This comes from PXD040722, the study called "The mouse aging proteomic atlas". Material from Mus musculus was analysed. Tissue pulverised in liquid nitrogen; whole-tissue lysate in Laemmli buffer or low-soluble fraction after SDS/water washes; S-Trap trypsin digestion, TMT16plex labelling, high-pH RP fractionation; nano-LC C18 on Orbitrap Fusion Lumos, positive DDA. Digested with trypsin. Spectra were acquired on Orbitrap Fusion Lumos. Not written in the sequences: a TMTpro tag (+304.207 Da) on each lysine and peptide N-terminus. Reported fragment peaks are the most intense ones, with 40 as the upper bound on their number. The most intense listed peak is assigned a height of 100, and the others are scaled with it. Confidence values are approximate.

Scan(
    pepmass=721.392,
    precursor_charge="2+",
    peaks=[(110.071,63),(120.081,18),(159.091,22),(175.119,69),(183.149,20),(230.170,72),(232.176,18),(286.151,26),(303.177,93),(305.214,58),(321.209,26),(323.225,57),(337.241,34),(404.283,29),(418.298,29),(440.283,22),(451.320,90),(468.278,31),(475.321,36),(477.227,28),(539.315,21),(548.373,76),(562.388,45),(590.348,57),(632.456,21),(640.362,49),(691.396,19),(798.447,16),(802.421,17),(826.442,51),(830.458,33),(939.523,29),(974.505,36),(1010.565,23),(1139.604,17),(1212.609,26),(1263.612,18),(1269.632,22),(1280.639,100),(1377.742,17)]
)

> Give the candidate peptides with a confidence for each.
YATWLAEQR
Estimated confidence: 99%
Alternative assignments: none close

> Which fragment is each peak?
Imm-W = 159.091, y1 = 175.119, y2-NH3 = 286.151, y2 = 303.177, tag ion = 305.214, a1 = 440.283, b1 = 468.278, b2 = 539.315, b3 = 640.362, a4 = 798.447, y6 = 802.421, b4 = 826.442, b5 = 939.523, y8 = 974.505, b6 = 1010.565, b7 = 1139.604

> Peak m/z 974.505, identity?
The signal at m/z 974.505 corresponds to y8, namely the last 8 residues (ATWLAEQR), charge 1+.

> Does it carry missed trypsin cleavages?
Missed sites: 0.

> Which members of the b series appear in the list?
b1, b2, b3, b4, b5, b6 and b7.

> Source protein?
RanBP-type and C3HC4-type zinc finger-containing protein 1 (Rbck1, Q9WUB0), residues 30 to 38.